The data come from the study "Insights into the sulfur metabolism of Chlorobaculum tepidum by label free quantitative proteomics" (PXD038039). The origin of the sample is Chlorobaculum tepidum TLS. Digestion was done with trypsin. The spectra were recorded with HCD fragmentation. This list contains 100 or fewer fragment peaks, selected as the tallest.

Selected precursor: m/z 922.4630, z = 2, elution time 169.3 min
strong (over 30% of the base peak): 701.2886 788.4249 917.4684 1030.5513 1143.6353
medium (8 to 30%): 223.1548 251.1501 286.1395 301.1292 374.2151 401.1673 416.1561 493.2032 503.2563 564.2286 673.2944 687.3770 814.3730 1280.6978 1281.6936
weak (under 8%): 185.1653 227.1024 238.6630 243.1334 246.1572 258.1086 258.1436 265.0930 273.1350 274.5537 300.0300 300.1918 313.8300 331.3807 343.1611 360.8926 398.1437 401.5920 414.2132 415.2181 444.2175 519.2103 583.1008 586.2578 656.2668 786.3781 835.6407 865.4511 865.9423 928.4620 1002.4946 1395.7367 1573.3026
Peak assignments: 246.16 y2+ | 374.22 y3+ | 503.26 y4+ | 687.38 y6+ | 788.42 y7+ | 917.47 y8+ | 1030.55 y9+ | 1143.64 y10+ | 1280.70 y11+ | 286.14 b3+ | 401.17 b4+ | 564.23 b5+ | 701.29 b6+ | 814.37 b7+ | 258.14 a3+ | 673.29 a6+ | 786.38 a7+ | 223.15 internal HI-CO | 243.13 internal LE | 251.15 internal HI | 258.11 internal EQ | 273.14 internal YH-CO | 301.13 internal YH | 414.21 internal YHI | 415.22 internal LETA | 416.16 internal DYH | 1281.69 y11+ M+1
Top hit: DGLDYHILETALEQAR - very strong, 99%
Theoretical neutral mass: 1842.9112 Da; Share of listed intensity explained: 82%; Bond coverage: 11 of 15; Protein match: Polyribonucleotide nucleotidyltransferase (pnp, Q8KBY3); Precursor neutral mass: 1842.911 Da; Termini: one end was not made by the enzyme; Order not shown by the fragments: D1-L3, A11-L12, A15-R16